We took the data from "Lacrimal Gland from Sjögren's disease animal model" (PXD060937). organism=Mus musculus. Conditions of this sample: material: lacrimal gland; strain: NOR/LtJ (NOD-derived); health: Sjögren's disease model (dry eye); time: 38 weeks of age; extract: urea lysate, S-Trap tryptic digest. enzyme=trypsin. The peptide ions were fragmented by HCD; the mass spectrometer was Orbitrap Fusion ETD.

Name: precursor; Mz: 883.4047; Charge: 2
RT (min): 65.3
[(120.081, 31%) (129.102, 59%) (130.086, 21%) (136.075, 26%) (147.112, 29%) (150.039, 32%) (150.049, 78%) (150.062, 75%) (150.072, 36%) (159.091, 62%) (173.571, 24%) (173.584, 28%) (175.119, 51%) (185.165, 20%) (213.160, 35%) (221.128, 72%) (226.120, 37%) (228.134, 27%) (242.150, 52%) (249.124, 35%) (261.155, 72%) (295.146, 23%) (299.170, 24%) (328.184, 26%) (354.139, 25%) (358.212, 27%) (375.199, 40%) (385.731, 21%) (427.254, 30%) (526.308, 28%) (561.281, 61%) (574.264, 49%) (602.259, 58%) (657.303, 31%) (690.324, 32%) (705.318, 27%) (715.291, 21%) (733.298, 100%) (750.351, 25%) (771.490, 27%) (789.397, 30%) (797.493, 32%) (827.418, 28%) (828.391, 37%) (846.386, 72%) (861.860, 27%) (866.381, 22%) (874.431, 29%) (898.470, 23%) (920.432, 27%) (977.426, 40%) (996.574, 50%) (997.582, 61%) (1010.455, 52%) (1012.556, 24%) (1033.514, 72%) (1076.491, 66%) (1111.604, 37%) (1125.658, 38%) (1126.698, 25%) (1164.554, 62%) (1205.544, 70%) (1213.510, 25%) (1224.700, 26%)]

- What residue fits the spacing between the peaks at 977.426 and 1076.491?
  Peak-to-peak difference 99.065; matches valine (V), residue mass 99.068.

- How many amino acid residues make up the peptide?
  It has 14 residues.

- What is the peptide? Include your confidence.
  {"TFTDHMLMVEWNNK": "very high, 99%"}

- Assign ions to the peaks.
  733.30 is b6 | 221.13 is a2 | 1033.51 is y8 | 261.16 is y2 | 846.39 is b7 | 1205.54 is b10 | 1076.49 is b9 | 159.09 is W immonium | 1164.55 is y9 | 561.28 is y4 | 129.10 is y1-H2O | 602.26 is b5 | 574.26 is y9-NH3²⁺ | 977.43 is b8 | 375.20 is y3 | 249.12 is b2 | 690.32 is y5 | 120.08 is F immonium | 789.40 is y6 | 147.11 is y1 | 920.43 is y7 | 354.14 is internal TDH | 750.35 is y12-H2O²⁺ | 715.29 is b6-H2O | 130.09 is y1-NH3

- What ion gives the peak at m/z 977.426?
  m/z 977.426 is assigned as b8, that is, the first 8 residues (TFTDHMLM), charge 1+.

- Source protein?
  Branched-chain-amino-acid aminotransferase, mitochondrial (Bcat2, O35855), residues 60 to 73 (other genes whose proteins hold it: 1).